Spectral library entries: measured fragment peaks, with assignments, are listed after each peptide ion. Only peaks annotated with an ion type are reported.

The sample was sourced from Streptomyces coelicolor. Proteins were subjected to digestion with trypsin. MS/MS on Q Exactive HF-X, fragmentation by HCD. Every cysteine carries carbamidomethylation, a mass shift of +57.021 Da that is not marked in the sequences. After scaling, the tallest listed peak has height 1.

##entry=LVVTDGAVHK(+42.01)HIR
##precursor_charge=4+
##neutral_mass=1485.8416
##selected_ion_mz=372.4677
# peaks
110.07/0.441 = Imm-H;
126.09/0.194 = Imm-K(ac)-NH3;
158.09/0.081 = y1-NH3;
175.12/0.658 = y1;
185.16/1.000 = a2;
213.16/0.272 = b2;
244.09/0.155 = internal-DGA;
274.10/0.170 = internal-TDG;
288.20/0.226 = y2;
308.17/0.108 = internal-AVH;
345.14/0.116 = internal-TDGA;
366.72/0.615 = y5²⁺;
416.25/0.224 = y6²⁺;
425.26/0.330 = y3;
451.77/0.096 = y7²⁺;
480.28/0.586 = y8²⁺;
537.79/0.356 = y9²⁺;
579.31/0.143 = y10-H2O²⁺;
588.32/0.522 = y10²⁺;
595.37/0.488 = y4;
732.43/0.645 = y5;
831.50/0.172 = y6
Probability correct: 99%

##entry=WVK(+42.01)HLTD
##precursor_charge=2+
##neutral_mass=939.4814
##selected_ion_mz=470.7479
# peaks
110.07/1.000 = Imm-H;
126.09/0.702 = Imm-K(ac)-NH3;
134.04/0.105 = y1;
159.09/0.807 = Imm-W;
217.08/0.104 = y2-H2O;
235.09/0.267 = y2;
258.16/0.354 = a2;
288.65/0.091 = b4-NH3²⁺;
395.72/0.119 = b6-NH3²⁺;
407.24/0.227 = internal-VK(+42.01)H;
421.25/0.123 = internal-K(+42.01)HL;
456.26/0.107 = b3;
467.23/0.093 = y4-H2O;
485.23/0.235 = y4;
576.29/0.294 = b4-NH3;
593.32/0.149 = b4;
754.41/0.133 = y6
Probability correct: 99%

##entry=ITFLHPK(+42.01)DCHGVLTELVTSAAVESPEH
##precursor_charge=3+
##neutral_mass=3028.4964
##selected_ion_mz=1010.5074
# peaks
110.07/0.542 = Imm-H;
120.08/0.175 = Imm-F;
156.08/0.862 = y1;
187.14/0.077 = a2;
197.13/0.074 = b2-H2O;
215.14/0.109 = b2;
230.11/0.104 = internal-SAA;
267.11/0.075 = y2-H2O;
285.12/0.092 = y2;
344.20/0.370 = b3-H2O;
362.21/0.211 = b3;
382.17/1.000 = y3;
447.30/0.086 = a4;
469.20/0.626 = y4;
475.29/0.095 = b4;
499.26/0.063 = internal-TFLH;
580.24/0.142 = y5-H2O;
584.36/0.368 = a5;
598.25/0.303 = y5;
612.35/0.552 = b5;
646.31/0.149 = b10²⁺;
674.83/0.689 = b11²⁺;
680.28/0.063 = internal-PK(+42.01)DCH;
697.31/0.234 = y6;
715.35/0.115 = b12-H2O²⁺;
724.36/0.698 = b12²⁺;
737.30/0.070 = internal-PK(+42.01)DCHG;
768.35/0.290 = y7;
780.90/0.397 = b13²⁺;
822.42/0.318 = b14-H2O²⁺;
831.43/0.126 = b14²⁺;
839.39/0.249 = y8;
886.94/0.371 = b15-H2O²⁺;
895.95/0.645 = b15²⁺;
926.42/0.323 = y9;
943.48/0.069 = b16-H2O²⁺;
952.49/0.482 = b16²⁺;
994.53/0.182 = b8;
1002.02/0.247 = b17²⁺;
1027.47/0.600 = y10;
1043.54/0.086 = b18-H2O²⁺;
1052.54/0.060 = b18²⁺;
1087.55/0.063 = b19-NH3²⁺;
1122.58/0.072 = b20-H2O²⁺;
1126.54/0.342 = y11;
1154.56/0.066 = b9;
1209.59/0.132 = y22²⁺;
1239.62/0.165 = y12;
1291.62/0.073 = b10;
1292.63/0.112 = b10 M+1;
1368.66/0.094 = y13;
1469.71/0.128 = y14;
1582.79/0.081 = y15
Probability correct: 99%

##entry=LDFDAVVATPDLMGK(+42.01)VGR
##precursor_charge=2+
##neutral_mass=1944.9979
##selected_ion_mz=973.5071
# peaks
120.08/0.260 = Imm-F;
126.09/0.229 = Imm-K(ac)-NH3;
143.12/0.206 = Imm-K(ac);
158.09/0.084 = y1-NH3;
171.11/0.259 = internal-AV;
175.12/0.176 = y1;
201.12/0.289 = a2;
229.12/0.270 = b2;
232.14/0.111 = y2;
254.15/0.300 = internal-VAT-H2O;
263.10/0.181 = internal-DF;
272.16/0.230 = internal-VAT;
286.14/0.197 = internal-DAV;
334.14/0.259 = internal-FDA;
378.13/0.212 = internal-DFD;
433.21/0.145 = internal-FDAV;
449.17/0.436 = internal-DFDA;
491.21/0.165 = b4;
558.34/0.093 = y5;
562.25/0.317 = b5;
633.32/0.087 = a6;
661.32/0.236 = b6;
689.37/0.096 = y6;
802.46/0.404 = y7;
1014.54/1.000 = y9;
1115.59/0.539 = y10;
1168.61/0.095 = y11-H2O;
1186.62/0.880 = y11;
1285.69/0.745 = y12;
1384.76/0.146 = y13
Probability correct: 99%

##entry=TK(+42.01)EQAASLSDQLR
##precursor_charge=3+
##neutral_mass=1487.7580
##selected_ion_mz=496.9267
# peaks
101.07/0.058 = Imm-Q;
126.09/0.503 = Imm-K(ac)-NH3;
159.08/0.063 = internal-AS;
173.13/0.199 = internal-SL-CO;
175.12/0.236 = y1;
201.12/0.084 = internal-SL;
272.16/0.201 = b2;
288.20/0.064 = y2;
401.21/0.109 = b3;
416.26/0.262 = y3;
529.26/0.233 = b4;
531.29/0.220 = y4;
582.29/0.077 = b5-H2O;
600.30/0.310 = b5;
618.32/1.000 = y5;
671.33/0.056 = b6;
731.40/0.198 = y6;
740.36/0.070 = b7-H2O;
800.43/0.047 = y7-H2O;
818.44/0.371 = y7
Probability correct: 99%

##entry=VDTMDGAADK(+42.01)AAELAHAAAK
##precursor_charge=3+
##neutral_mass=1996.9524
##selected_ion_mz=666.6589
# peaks
104.05/0.167 = Imm-M;
110.07/0.212 = Imm-H;
126.09/1.000 = Imm-K(ac)-NH3;
129.10/0.204 = y1-H2O;
130.09/0.109 = y1-NH3;
143.12/0.125 = Imm-K(ac);
147.11/0.208 = y1;
187.11/0.447 = a2;
205.10/0.341 = internal-TM-CO;
215.10/0.835 = b2;
217.08/0.180 = internal-DT;
218.15/0.175 = y2;
233.10/0.124 = internal-TM;
244.09/0.228 = internal-DGA;
286.14/0.121 = internal-DK(+42.01);
289.19/0.209 = y3;
298.14/0.209 = b3-H2O;
315.13/0.115 = internal-DGAA;
316.15/0.532 = b3;
330.11/0.109 = internal-DTM-H2O;
348.12/0.119 = internal-DTM;
357.17/0.191 = internal-ADK(+42.01);
360.22/0.270 = y4;
497.28/0.355 = y5;
561.82/0.098 = y11²⁺;
568.32/0.373 = y6;
619.33/0.099 = y12²⁺;
654.85/0.201 = y13²⁺;
681.40/0.285 = y7;
718.88/0.206 = y15²⁺;
776.39/0.253 = y16²⁺;
810.45/0.334 = y8;
841.92/0.082 = y17²⁺;
881.48/0.716 = y9;
952.52/0.635 = y10;
1122.62/0.156 = y11;
1237.65/0.202 = y12;
1308.69/0.120 = y13
Probability correct: 99%